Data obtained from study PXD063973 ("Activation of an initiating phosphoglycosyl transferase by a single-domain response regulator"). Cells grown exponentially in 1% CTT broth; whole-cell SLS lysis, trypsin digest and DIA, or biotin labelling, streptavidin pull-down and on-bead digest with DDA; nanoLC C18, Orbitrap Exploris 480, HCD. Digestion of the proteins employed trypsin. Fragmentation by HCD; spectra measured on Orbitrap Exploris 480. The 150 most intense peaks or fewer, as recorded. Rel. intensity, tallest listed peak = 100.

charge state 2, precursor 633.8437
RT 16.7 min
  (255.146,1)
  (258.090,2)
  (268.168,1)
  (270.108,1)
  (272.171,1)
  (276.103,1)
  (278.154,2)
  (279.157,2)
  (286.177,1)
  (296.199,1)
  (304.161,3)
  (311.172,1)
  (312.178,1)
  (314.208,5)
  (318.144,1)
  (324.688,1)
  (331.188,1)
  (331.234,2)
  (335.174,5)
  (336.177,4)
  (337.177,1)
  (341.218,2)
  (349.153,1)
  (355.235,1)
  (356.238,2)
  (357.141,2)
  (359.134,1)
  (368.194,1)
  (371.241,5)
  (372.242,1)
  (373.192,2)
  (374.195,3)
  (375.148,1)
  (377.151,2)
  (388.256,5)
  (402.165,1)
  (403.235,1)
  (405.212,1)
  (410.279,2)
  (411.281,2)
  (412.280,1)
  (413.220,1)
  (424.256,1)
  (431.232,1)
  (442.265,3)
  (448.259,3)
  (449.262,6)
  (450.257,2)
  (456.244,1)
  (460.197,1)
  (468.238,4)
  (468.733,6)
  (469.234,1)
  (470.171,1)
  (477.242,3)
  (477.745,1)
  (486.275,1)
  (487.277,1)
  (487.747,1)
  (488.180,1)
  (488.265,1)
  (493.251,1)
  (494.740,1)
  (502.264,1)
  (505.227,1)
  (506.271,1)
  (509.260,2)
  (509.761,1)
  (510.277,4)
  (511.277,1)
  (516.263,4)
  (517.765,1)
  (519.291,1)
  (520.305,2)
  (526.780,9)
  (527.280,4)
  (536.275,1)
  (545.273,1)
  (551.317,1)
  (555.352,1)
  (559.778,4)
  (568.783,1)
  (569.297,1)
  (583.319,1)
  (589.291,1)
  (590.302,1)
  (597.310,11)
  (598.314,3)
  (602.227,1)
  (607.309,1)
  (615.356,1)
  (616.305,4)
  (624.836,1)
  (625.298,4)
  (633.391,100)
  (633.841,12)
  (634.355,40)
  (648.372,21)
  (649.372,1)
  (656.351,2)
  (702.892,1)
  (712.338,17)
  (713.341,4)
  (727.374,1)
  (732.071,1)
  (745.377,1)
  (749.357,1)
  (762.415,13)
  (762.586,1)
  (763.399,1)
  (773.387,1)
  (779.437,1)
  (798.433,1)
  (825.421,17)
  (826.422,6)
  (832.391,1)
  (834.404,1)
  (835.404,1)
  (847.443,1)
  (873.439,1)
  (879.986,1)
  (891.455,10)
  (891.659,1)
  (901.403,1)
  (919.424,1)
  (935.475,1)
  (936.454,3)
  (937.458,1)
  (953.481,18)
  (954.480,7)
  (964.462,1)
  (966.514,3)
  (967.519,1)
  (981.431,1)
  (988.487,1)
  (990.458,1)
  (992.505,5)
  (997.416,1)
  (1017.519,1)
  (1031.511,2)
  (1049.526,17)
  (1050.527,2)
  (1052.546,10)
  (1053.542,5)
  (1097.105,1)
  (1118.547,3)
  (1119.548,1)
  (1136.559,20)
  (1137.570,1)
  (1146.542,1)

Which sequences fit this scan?
TLVQLDSPTHR
Reliability: 99%
Other possibilities: n/a

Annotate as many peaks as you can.
y(8)+	953.481
y(7)+	825.421
y(6)+	712.338
p++	633.841
y(5)+	597.310
y(9)+	1052.546
y(9)++	526.780
y(8)+ iso1	954.480
y(8)-NH3++	468.733
y(7)+ iso1	826.422
b(3)+	314.208
y(9)+ iso1	1053.542
y(8)-H2O++	468.238
y(6)+ iso1	713.341
y(4)+	510.277
y(9)++ iso1	527.280
y(8)++	477.242
y(8)-NH3+	936.454
y(5)+ iso1	598.314
b(4)+	442.265
int(LVQ)	341.218
y(8)-NH3+ iso1	937.458
y(8)-NH3++ iso1	469.234
y(3)+	413.220
y(8)++ iso1	477.745
y(10)++	583.319
p-H2O++	624.836
y(8)-H2O+	935.475
b(5)+	555.352
b(3)-H2O+	296.199
y(4)+ iso1	511.277
int(VQLD)	456.244
y(4)-NH3+	493.251
b(4)-H2O+	424.256

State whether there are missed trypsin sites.
Missed cleavages: none.